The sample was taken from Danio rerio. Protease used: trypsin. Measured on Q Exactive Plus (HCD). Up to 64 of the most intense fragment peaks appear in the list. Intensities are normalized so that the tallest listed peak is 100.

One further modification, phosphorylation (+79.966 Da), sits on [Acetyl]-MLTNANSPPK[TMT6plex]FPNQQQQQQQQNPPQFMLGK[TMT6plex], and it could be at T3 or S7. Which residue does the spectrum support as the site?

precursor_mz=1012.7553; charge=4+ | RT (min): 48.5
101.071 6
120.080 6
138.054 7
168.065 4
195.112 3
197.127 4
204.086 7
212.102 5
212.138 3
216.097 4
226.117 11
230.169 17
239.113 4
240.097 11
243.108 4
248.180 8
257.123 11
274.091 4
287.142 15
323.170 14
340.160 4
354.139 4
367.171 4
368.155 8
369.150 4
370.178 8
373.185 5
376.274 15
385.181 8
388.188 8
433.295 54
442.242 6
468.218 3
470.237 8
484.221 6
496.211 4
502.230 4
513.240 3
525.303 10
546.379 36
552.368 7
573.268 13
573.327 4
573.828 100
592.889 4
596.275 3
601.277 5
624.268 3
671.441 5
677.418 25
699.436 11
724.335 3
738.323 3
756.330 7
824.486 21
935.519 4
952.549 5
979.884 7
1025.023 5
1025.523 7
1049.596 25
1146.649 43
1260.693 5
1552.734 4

Modification site S7, peptide [Acetyl]-MLTNANS[Phospho]PPK[TMT6plex]FPNQQQQQQQQNPPQFMLGK[TMT6plex]. Compatible with b3 at 388.188, b4 at 502.230 and b5 at 573.268: S7. Not compatible: T3.

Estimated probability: 0.99
Peak labels:
y8^2: 573.83
y2: 433.30
y8: 1146.65
y3: 546.38
y4: 677.42
y7: 1049.60
y5: 824.49
tag ion: 230.17
y1: 376.27
b2: 287.14
int(PPQ): 323.17
b5: 573.27
int(QQ): 257.12
int(PQ): 226.12
int(PPK[TMT6plex]F): 699.44
y7^2: 525.30
b3-18: 370.18
b3: 388.19
int(PPQF): 470.24
int(QQQ): 385.18
b16-98^2: 1025.52
int(PPK[TMT6plex]): 552.37
b7-98: 756.33
Q immonium: 101.07
F immonium: 120.08
b4-18: 484.22
y9: 1260.69
int(PPQFM): 601.28
int(PQF): 373.19
y6: 952.55
int(PN): 212.10
int(PNQ): 340.16
int(TN): 216.10
y6-17: 935.52
b4: 502.23
b11: 1552.73
int(NQ): 243.11
int(PNQQ): 468.22
int(PNQQQQ): 724.34
int(PP): 195.11
int(QQQQ): 513.24
int(PNQQQ): 596.28